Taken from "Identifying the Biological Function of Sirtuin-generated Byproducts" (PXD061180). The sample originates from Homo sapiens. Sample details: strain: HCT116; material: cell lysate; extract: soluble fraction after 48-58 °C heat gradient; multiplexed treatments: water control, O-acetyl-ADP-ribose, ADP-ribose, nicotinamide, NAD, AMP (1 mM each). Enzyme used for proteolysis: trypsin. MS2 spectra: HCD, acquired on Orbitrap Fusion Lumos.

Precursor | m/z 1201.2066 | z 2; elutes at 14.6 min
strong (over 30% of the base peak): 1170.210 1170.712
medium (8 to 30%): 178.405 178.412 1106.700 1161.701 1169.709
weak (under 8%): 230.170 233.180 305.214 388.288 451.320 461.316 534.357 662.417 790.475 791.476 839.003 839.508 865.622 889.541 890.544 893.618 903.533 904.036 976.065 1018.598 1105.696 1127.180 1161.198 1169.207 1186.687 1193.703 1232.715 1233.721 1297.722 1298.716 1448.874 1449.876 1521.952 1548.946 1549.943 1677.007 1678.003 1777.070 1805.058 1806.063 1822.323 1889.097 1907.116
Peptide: [TMTpro]-RK[TMTpro]PDTIEVQQM[Oxidation]K[TMTpro] (confidence 90%)
PTMs: a TMTpro tag on the N-terminus, a TMTpro tag on K2, oxidation on M11 and a TMTpro tag on K12
Elemental formula: C86[13C]21H184N22[15N]6O30S
Calculated monoisotopic mass: 2400.3981 Da
Precursor error: +0.2 ppm
Cleavages seen: 5 of 11
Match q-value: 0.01
Order not fixed by the main ion series: P3-D4, T5-E7, V8-M11
Assignments: 451.32 is y(1), 461.32 is b(1), 893.62 is b(2), 1105.70 is b(4), 1448.87 is b(7), 534.36 is y(2)-CH4SO, 662.42 is y(3)-CH4SO, 790.48 is y(4)-CH4SO, 889.54 is y(5)-CH4SO, 1232.72 is y(8)-CH4SO, 865.62 is a(2), 1169.21 is prec-CH4SO^2+, 305.21 is intact tag, 1106.70 is b(4) M+1